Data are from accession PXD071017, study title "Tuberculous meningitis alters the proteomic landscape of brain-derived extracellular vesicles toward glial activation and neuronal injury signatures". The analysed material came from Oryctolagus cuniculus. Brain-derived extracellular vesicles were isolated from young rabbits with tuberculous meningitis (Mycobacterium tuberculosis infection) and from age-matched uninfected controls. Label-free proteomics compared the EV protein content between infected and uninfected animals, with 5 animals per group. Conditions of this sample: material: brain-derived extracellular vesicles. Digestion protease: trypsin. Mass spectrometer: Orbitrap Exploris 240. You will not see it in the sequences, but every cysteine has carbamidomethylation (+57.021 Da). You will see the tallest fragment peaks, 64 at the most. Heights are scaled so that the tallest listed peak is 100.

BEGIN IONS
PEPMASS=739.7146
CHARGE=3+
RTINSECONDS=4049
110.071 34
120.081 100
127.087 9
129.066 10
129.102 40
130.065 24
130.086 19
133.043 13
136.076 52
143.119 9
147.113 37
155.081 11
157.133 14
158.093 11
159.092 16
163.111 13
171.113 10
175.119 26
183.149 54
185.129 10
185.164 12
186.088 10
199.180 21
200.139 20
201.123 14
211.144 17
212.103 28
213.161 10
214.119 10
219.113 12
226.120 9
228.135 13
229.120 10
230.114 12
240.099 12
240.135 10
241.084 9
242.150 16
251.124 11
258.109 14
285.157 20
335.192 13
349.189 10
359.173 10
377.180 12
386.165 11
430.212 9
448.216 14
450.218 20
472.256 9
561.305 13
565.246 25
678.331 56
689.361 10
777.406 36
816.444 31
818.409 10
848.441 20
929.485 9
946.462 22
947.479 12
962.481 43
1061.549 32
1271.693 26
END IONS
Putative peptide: ASAFALQEQPIVNAVIDDSTK, almost certain
Modified residues: none | Error: -4.7 ppm | Bond coverage: 16 of 20 | Protein: Dihydrolipoyllysine-residue succinyltransferase component of 2-oxoglutarate dehydrogenase complex, mitochondrial (DLST, G1T9T5) | Position in protein: 360-380 | Organism: Oryctolagus cuniculus | Measured neutral mass: 2216.122 Da | Order taken from the database: A1-A3, P10-I11, S19-T20
Peak identities: 120.081 [F immonium]; 678.331 [y6]; 183.149 [internal-PI-CO]; 962.481 [y9]; 129.102 [y1-H2O]; 147.113 [y1]; 777.406 [y7]; 1061.549 [y10]; 212.103 [b3-H2O]; 1271.693 [y12]; 565.246 [y5]; 946.462 [b9]; 285.157 [internal-VNA]; 848.441 [y8]; 450.218 [y4]; 130.086 [y1-NH3]; 211.144 [internal-PI]; 159.092 [y3-H2O 2+]; 242.150 [internal-LQ]; 157.133 [internal-AL-CO]; 201.123 [internal-ID-CO]; 448.216 [b5]; 258.109 [internal-QE]; 561.305 [b6]; 335.192 [y3]; 185.164 [internal-IV-CO]; 230.114 [b3]; 219.113 [internal-AF]; 240.099 [internal-QE-H2O]; 377.180 [b4]; 158.093 [internal-NA-CO]; 386.165 [internal-QEQ]; 185.129 [internal-AL]; 186.088 [internal-NA]; 171.113 [internal-AV]; 818.409 [b8]; 349.189 [a4]; 229.120 [internal-ID]; 214.119 [internal-VN]; 359.173 [b4-H2O]; 689.361 [b7]; 213.161 [internal-IV]; 226.120 [internal-QP]; 143.119 [internal-AV-CO]; 430.212 [b5-H2O]